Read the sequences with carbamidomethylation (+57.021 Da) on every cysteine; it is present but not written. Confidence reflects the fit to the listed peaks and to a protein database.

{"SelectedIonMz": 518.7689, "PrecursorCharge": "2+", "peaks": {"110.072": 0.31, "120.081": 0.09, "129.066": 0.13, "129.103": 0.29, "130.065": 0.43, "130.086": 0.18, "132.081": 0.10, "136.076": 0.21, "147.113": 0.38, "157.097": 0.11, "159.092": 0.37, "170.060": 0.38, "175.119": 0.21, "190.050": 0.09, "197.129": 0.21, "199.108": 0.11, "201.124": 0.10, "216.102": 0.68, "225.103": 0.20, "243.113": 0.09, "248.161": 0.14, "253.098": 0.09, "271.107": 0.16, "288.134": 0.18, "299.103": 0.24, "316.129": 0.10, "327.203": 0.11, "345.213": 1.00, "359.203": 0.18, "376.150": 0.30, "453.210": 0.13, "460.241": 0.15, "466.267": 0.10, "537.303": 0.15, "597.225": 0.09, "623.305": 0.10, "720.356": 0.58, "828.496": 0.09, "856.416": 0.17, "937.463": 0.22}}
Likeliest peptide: VGDDIAGYVK (0.90); alternatively VDGEVAGYVK (0.10)
Chemical formula: C46H73N11O16
Mass error: -0.4 ppm
Explained intensity: 18%
Cleavages seen: 5 of 9
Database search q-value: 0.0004
Measured neutral mass: 1035.523 Da
Order not shown by the fragments: D3-I5, G7-V9
Peak annotations (first sequence): 129.103: a2; 130.086: y1-NH3; 136.076: immonium Y; 147.113: y1; 157.097: b2; 466.267: y4; 537.303: y5; 937.463: y9

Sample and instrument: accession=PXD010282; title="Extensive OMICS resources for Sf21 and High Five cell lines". The study covers Spodoptera frugiperda and Trichoplusia ni. Sample conditions: strain: Sf21; material: cells; extract: tryptic peptides, high pH reversed-phase prefractionated; method: MaxQuant Andromeda peak list, HCD FTMS. The enzyme used for digestion was trypsin. Peaks come from MaxQuant's processed lists, in which most multiply charged fragments are given as 1+.